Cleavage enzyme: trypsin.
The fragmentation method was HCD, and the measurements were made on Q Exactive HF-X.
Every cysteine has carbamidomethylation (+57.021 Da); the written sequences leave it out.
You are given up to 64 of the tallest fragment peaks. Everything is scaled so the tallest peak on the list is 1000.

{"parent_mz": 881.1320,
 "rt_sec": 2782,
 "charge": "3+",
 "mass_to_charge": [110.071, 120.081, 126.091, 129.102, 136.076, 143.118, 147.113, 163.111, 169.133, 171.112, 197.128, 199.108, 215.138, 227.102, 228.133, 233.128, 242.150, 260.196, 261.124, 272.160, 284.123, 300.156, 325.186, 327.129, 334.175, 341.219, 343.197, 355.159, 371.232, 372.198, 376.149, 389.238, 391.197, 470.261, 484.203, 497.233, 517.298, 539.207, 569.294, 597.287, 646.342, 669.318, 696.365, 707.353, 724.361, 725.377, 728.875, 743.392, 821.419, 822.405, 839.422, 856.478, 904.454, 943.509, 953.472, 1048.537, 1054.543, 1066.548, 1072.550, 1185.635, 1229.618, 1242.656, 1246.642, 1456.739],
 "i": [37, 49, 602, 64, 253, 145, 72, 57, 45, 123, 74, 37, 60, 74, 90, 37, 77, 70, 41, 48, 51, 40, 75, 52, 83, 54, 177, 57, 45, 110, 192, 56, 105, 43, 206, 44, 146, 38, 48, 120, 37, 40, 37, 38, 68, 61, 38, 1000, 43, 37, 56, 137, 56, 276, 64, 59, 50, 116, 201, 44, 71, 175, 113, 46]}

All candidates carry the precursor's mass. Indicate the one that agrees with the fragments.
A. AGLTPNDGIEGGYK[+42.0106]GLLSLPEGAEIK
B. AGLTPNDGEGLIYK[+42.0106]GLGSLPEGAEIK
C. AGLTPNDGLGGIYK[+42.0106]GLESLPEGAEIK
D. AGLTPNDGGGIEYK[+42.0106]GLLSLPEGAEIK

Selected: C, AGLTPNDGLGGIYK[+42.0106]GLESLPEGAEIK. How many b and y ions match? 13 for A, 13 for B, 21 for C and 13 for D.

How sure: almost certain, 99%
Peak assignments: 126.091 = K(ac)-NH3 immonium | 129.102 = y1-H2O | 136.076 = Y immonium | 143.118 = K(ac) immonium | 147.113 = y1 | 171.112 = internal GL | 197.128 = internal LT-H2O | 199.108 = internal TP | 215.138 = internal LT | 227.102 = internal PE | 228.133 = internal K[+42.0106]G | 242.150 = b3 | 260.196 = y2 | 272.160 = internal GLT | 284.123 = internal PEG | 300.156 = internal GLE | 325.186 = b4-H2O | 327.129 = internal PND | 334.175 = internal YK[+42.0106] | 341.219 = internal K[+42.0106]GL | 343.197 = b4 | 355.159 = internal PEGA | 371.232 = y3-H2O | 372.198 = y7²⁺ | 389.238 = y3 | 391.197 = internal YK[+42.0106]G | 470.261 = internal K[+42.0106]GLE | 484.203 = internal PEGAE | 497.233 = internal PNDGL | 517.298 = y5 | 597.287 = internal PEGAEI | 646.342 = y6 | 669.318 = b7 | 725.377 = y7-H2O | 728.875 = b15²⁺ | 743.392 = y7 | 821.419 = b9-H2O | 822.405 = b9-NH3 | 839.422 = b9 | 856.478 = y8 | 943.509 = y9 | 953.472 = b11 | 1048.537 = b12-H2O | 1054.543 = y10-H2O | 1066.548 = b12 | 1072.550 = y10 | 1185.635 = y11 | 1229.618 = b13 | 1242.656 = y12 | 1456.739 = b15